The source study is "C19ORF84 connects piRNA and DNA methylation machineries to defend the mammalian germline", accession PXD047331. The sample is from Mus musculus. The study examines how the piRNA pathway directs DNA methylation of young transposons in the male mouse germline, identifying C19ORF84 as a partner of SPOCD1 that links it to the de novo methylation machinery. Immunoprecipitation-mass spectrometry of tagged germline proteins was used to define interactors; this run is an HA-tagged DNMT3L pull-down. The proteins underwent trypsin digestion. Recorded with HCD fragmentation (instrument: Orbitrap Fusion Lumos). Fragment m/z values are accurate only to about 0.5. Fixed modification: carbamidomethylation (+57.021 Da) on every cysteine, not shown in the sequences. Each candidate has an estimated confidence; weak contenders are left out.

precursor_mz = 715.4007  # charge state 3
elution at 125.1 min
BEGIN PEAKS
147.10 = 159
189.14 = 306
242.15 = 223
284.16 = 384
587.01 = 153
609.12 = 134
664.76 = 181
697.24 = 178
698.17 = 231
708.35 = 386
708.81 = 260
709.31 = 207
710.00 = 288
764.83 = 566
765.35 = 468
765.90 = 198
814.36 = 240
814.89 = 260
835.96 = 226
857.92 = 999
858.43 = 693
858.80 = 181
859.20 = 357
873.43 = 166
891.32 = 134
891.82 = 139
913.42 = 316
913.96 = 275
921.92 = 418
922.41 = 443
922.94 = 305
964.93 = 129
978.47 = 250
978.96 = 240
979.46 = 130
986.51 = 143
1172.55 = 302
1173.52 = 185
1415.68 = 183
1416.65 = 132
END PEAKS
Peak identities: 147.10 is y_1+ +K | 986.51 is y_9+ | 1172.55 is y_11+ +GE | 587.01 is y_11++ | 664.76 is y_13++ +GV | 1415.68 is y_14+ +S | 708.35 is y_14++ | 764.83 is y_15++ +I | 814.89 is y_16++ +V | 857.92 is y_17++ +S | 922.41 is y_18++ +Q | 978.47 is y_19++ +L | 189.14 is b_2+ +ST | 284.16 is b_3-H2O+ | 873.43 is y_8+ or b_9+ | 1173.52 is y_11+ isotope | 1416.65 is y_14+ isotope
Shortlist: {"STLQSVISGVGELDVDKGLVK": "99%"}
Molecular formula: C93H162N24O33
Monoisotopic mass: 2143.1736 Da
Precursor mass error: +3.1 ppm
Share of listed intensity explained: 47%
Bond coverage: 10 of 20
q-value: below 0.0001
Organism: Mus musculus